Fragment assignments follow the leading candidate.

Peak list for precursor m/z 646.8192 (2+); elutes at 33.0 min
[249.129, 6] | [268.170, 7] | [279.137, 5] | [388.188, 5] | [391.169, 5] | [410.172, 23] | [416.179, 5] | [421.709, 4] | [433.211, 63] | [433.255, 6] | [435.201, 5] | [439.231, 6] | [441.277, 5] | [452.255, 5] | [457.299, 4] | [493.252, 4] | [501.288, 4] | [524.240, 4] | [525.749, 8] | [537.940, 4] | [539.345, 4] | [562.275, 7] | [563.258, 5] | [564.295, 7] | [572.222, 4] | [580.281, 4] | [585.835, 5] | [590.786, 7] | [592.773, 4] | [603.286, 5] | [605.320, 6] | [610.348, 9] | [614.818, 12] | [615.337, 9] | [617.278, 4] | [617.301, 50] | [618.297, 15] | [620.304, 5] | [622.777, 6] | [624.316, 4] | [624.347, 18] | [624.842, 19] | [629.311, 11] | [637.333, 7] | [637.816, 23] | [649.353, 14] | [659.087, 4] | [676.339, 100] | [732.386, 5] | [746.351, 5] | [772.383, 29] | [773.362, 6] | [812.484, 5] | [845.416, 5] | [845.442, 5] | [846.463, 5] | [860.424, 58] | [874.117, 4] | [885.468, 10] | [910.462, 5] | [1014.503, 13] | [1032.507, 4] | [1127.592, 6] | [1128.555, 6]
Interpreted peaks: {"279.137": "y2", "421.709": "b7-H2O 2+", "433.211": "y4", "435.201": "b3", "563.258": "b4", "564.295": "b10 2+", "614.818": "parent-CH4SO 2+", "617.301": "y6", "637.816": "parent-H2O 2+", "676.339": "b5", "860.424": "b7", "1014.503": "b9", "1127.592": "b10"}
Peptide: YRDQIPSPGLM(+15.99)
Estimated confidence: very high
Modified residues: oxidation on M11; Calculated mass: 1291.6231 Da; Share of listed intensity explained: 49%; Protein: Sodium/potassium-transporting ATPase subunit beta-3 (ATP1B3, Q3T0C6); Location: 72-82; Taxon: Bos taurus; Precursor neutral mass: 1291.624 Da; Residues the ladder does not order: Y1-D3, P6-S7, P8-G9

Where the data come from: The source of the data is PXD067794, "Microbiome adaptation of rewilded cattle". Source species: Bos taurus. The sample: material: feces; setting: rewilded free-ranging herd, forest and coastal foraging; extract: microbial cell protein, in-gel tryptic digest. Protease for the digest: trypsin. Acquired on timsTOF Pro.